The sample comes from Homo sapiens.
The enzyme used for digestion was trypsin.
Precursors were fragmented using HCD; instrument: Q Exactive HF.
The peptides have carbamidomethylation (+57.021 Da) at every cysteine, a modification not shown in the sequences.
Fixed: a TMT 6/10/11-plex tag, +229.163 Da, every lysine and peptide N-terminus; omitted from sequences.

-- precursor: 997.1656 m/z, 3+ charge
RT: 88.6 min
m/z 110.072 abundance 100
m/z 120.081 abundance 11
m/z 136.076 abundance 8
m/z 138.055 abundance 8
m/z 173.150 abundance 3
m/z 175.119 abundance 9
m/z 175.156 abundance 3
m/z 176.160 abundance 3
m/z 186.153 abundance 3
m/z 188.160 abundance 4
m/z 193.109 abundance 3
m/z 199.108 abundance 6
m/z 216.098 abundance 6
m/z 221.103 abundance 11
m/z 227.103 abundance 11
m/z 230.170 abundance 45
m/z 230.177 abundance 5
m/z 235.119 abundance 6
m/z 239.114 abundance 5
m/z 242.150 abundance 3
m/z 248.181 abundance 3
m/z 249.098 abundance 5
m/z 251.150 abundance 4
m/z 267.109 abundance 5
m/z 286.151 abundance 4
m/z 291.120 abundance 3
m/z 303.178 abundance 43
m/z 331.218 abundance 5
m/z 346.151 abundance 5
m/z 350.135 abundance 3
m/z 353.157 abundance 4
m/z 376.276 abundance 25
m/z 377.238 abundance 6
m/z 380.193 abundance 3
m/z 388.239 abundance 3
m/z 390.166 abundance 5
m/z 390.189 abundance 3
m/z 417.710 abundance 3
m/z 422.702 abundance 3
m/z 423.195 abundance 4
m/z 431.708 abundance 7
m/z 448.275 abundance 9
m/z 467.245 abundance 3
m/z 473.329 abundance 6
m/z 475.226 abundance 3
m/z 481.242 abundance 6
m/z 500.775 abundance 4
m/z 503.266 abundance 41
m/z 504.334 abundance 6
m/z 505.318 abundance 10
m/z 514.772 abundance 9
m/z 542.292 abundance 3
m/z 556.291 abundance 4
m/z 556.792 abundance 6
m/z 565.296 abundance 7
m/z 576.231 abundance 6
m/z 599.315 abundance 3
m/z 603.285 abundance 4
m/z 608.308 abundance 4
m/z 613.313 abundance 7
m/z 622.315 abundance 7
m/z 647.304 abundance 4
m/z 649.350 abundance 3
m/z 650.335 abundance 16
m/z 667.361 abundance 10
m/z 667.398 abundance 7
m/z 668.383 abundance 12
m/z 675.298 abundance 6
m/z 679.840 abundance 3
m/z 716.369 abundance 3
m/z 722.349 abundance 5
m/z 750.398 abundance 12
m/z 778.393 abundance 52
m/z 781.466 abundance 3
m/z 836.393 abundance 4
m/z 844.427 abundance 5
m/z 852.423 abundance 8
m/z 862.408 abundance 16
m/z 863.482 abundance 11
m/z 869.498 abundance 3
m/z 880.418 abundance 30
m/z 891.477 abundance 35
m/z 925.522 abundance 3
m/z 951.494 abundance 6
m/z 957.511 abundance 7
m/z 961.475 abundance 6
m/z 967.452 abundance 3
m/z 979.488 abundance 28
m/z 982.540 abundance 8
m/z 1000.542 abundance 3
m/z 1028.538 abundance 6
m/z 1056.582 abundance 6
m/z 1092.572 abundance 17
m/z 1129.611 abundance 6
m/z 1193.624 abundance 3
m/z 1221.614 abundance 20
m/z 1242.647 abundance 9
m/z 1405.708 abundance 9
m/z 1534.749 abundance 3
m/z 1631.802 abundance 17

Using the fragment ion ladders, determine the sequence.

The precursor's neutral mass is 2988.475 Da, given m/z 997.1656 and charge 3+.

Reading from the C-terminal end, the y series starts at water plus a proton (19.018):
y1 175.119: +156.101 = R
y2 303.178: +128.059 = Q
y4 475.226: +172.048 = a gap (could be D + G, in either order)
y5 603.285: +128.059 = Q
y6 716.369: +113.084 = L/I
y7 844.427: +128.058 = Q
y8 957.511: +113.084 = L/I
y9 1056.582: +99.071 = V
y 1242.647: +186.065 = a gap (could be W, or A + D, or E + G, in either order)
y 1405.708: +163.061 = Y
y 1534.749: +129.041 = E
y 1631.802: +97.053 = P
What is left from the last y ion to MH+: 1357.68 = residues left unassigned

b ladder, starting at 1.007 for a proton, read from the N-terminus:
b1 377.238: +376.231 = F with the terminal +229.16
b2 448.275: +71.037 = A
b3 608.308: +160.033 = C(+57.02)
b4 722.349: +114.041 = N
b6 880.418: +158.069 = a gap (could be A + S, or G + T, in either order)
b7 979.488: +99.070 = V
b8 1092.572: +113.084 = L/I
b9 1221.614: +129.042 = E

The complement of y 1631.802 lies 137.07 from b 1221.614: H

These singly charged ions give only part of the sequence: FACN[gap 158.069]VLEHPEY[gap 186.065]VLQLQ[gap 172.048]QR. L = Leu or Ile.

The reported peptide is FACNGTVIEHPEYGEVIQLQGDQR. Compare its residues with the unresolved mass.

158.069 = GT (calculated 158.069)
186.065 = GE (calculated 186.064)
172.048 = GD (calculated 172.048)
Its calculated mass is 2988.460 Da, and the precursor gives 2988.475.

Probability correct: 99%
Fragment annotation:
ion	m/z
imm. H	110.072
imm. F	120.081
imm. Y	136.076
y1	175.119
PE-CO internal	199.108
PE internal	227.103
tag ion	230.170
HP internal	235.119
EH-CO internal	239.114
IQ internal	242.150
EH-H2O internal	249.098
EH internal	267.109
y2-NH3	286.151
y2	303.178
EYG internal	350.135
b1	377.238
IEH internal	380.193
PEY internal	390.166
b2	448.275
y4	475.226
PEYGE internal	576.231
y5	603.285
b3	608.308
y11-NH3(2+)	613.313
PEYGEV internal	675.298
b10(2+)	679.840
y6	716.369
b4	722.349
y7	844.427
a6	852.423
b6-H2O	862.408
b6	880.418
a7	951.494
y8	957.511
b7-H2O	961.475
b15(2+)	967.452
b7	979.488
y9	1056.582
b8	1092.572
a9	1193.624
b9	1221.614
y11	1242.647
y12	1405.708
y13	1534.749
y14	1631.802